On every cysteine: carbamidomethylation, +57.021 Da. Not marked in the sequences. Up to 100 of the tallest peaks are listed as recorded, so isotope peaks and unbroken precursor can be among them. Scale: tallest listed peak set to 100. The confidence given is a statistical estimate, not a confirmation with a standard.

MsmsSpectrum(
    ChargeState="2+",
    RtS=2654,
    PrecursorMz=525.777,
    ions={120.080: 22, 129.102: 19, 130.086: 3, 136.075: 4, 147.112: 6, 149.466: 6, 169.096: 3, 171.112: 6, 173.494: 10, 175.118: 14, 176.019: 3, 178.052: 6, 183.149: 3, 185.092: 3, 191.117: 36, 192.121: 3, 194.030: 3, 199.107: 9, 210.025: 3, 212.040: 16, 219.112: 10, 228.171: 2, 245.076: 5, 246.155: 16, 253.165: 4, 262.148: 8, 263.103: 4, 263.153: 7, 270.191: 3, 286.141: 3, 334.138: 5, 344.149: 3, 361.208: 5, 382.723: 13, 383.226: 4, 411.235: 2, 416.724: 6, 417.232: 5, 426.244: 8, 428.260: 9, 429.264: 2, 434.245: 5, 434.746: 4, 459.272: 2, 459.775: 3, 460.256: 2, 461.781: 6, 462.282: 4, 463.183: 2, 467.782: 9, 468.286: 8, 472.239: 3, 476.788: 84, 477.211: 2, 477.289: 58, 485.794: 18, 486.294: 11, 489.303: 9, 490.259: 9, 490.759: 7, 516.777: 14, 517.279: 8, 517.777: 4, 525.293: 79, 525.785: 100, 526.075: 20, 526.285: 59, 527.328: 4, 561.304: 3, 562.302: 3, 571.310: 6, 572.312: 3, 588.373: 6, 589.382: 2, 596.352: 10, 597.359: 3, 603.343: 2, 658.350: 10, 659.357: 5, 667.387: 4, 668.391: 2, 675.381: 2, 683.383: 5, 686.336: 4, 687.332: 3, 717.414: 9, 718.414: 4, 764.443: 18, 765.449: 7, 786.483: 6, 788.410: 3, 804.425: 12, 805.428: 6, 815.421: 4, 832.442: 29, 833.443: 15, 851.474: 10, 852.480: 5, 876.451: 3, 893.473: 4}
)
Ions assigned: 147.112 -> y1 +K; 361.208 -> y3 +VD; 489.303 -> y4 +K; 588.373 -> y5 +V; 717.414 -> y6 +E; 832.442 -> y7 +D; 416.724 -> y7²⁺; 490.259 -> y8²⁺ +F; 219.112 -> b2 +AF; 334.138 -> b3 +D; 463.183 -> b4 +E; 129.102 -> y1-H2O; 130.086 -> y1-NH3; 815.421 -> y7-NH3; 191.117 -> a2; 516.777 -> p-H2O²⁺; 472.239 -> int DEVK; 120.080 -> imm. F; 192.121 -> a2 isotope; 490.759 -> y8²⁺ isotope; 517.279 -> p-H2O²⁺ isotope; 517.777 -> p-H2O²⁺ 2nd isotope; 589.382 -> y5 isotope; 718.414 -> y6 isotope; 833.443 -> y7 isotope
ID: AFDEVKVDK - 99%
Mods: none; Chemical formula: C47H75N11O16; Calculated mass: 1049.5393 Da; Backbone bonds with an ion: 7 of 8; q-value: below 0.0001; From protein: Pleckstrin homology domain-containing family O member 2 (Plekho2, Q8K124); Location: 126-134; Observed mass: 1049.539 Da; Residues whose order the peaks leave open: V7-D8

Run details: The sample was sourced from Mus musculus. Protease used: trypsin. Instrument: Orbitrap Fusion Lumos, HCD.